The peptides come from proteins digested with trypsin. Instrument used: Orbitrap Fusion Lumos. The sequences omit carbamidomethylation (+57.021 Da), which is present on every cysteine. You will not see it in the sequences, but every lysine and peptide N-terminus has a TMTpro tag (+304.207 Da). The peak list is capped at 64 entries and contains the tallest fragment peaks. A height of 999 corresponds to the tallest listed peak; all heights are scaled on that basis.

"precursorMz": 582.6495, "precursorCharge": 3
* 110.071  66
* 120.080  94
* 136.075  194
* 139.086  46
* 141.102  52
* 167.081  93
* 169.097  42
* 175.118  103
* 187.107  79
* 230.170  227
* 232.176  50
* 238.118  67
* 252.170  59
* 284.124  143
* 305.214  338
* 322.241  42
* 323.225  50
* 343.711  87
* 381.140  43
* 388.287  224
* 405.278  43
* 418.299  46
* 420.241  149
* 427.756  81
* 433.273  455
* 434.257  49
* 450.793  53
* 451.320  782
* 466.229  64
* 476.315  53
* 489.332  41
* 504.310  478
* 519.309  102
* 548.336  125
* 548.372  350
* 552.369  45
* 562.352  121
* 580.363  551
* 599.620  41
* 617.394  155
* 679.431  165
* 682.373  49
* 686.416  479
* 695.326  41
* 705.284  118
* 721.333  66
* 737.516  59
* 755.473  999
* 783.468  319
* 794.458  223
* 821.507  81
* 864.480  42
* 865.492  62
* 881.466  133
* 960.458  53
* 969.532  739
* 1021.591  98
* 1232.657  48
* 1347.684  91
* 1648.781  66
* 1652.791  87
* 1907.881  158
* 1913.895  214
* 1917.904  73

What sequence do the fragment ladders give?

The 3+ precursor at m/z 582.6495 corresponds to a neutral mass of 1744.927 Da.

Series: y; read from: C-terminus; start: water plus a proton (19.018):
y1 451.320: +432.302 = K(+304.21)
y2 580.363: +129.043 = E
y3 679.431: +99.068 = V
y4 794.458: +115.027 = D
y5 865.492: +71.034 = A
Subtracting the last y ion from MH+: 880.44 = an open gap

The b-ion series, read from the N-terminus, with a start of 1.007 (one proton):
b1 433.273: +432.266 = Q with the terminal +304.21
b2 504.310: +71.037 = A
b3 617.394: +113.084 = L/I

The complement of y 865.492 lies 264.06 from b 617.394: an open gap

What the steps support is QAL<gap 264.06>ADVEK; they leave the rest open. L is written for L/I.

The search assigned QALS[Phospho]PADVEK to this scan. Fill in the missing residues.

Gap 264.06 -> S[Phospho]P (264.051)
Calculated mass 1744.926 Da; observed 1744.927 Da.

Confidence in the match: 99%
Explained peaks: {"int. PA-CO": 141.102, "int. PA": 169.097, "int. PAD": 284.124, "tag ion": 305.214, "a1": 405.278, "b1": 433.273, "y1": 451.320, "a2": 476.315, "b2": 504.310, "y2-H2O": 562.352, "y2": 580.363, "b3": 617.394, "y3": 679.431, "b4-H3PO4": 686.416, "b5-H3PO4": 783.468, "y4": 794.458, "y5": 865.492, "b7-H3PO4": 969.532}